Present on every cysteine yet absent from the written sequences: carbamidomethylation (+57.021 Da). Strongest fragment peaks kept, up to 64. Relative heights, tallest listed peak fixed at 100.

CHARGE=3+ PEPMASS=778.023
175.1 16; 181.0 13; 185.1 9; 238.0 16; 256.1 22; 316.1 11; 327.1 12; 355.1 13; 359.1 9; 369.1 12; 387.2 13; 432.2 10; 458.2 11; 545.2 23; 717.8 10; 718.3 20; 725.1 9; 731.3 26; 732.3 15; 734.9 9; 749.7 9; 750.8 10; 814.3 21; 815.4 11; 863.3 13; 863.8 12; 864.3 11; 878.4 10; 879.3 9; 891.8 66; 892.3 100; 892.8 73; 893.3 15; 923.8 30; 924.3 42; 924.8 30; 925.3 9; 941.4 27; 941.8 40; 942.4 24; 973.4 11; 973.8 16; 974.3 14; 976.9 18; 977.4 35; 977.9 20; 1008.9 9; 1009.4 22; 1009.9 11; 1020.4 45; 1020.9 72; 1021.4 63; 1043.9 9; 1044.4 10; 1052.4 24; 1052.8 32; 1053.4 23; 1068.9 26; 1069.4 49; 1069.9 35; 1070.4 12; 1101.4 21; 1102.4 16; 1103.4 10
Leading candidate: MPSAVGYQPTLGTEM(+15.99)GELQER with a sodium ion in place of a proton (+21.982 Da) (unlocalised) [40%]
Precursor neutral mass: 2331.047 Da
Fragment assignments:
ion	m/z
y1	175.1
b3	316.1
b4-H2O	369.1
b4	387.2
y3	432.2
y4	545.2
y6	731.3
y6 13C	732.3
y13^2	749.7
y14^2	814.3
y7	878.4
y16^2	924.3
b18-H2O^2	941.8
y17^2	973.8
y18^2	1009.4
y19^2	1052.8
y20^2	1101.4

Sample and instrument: The sample derives from Trichodesmium erythraeum IMS101. Recorded for this sample: strain: IMS101. Peptides were generated by digestion with trypsin. Instrument for these spectra: Orbitrap Fusion. Fragments were measured at unit resolution, so match them within 0.5 m/z.